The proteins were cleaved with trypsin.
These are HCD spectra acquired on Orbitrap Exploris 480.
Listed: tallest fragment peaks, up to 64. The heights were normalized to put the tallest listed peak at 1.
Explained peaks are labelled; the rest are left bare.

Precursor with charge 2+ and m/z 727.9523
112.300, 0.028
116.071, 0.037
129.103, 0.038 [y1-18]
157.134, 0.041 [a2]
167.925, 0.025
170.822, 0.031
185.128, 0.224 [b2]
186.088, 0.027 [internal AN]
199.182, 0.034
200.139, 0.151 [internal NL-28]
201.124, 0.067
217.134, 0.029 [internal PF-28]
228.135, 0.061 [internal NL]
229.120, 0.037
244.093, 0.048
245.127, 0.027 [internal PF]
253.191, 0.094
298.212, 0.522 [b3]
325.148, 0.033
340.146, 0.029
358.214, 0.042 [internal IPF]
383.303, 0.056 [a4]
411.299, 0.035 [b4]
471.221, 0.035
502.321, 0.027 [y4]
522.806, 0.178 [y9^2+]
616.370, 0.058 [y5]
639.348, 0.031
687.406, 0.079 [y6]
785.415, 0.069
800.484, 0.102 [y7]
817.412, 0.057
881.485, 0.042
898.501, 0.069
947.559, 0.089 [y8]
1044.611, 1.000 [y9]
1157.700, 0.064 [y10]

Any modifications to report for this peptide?
No reportable modification.

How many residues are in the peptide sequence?
Its length is 13 residues.

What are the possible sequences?
LAIIPFLANLELK
Confidence: 99%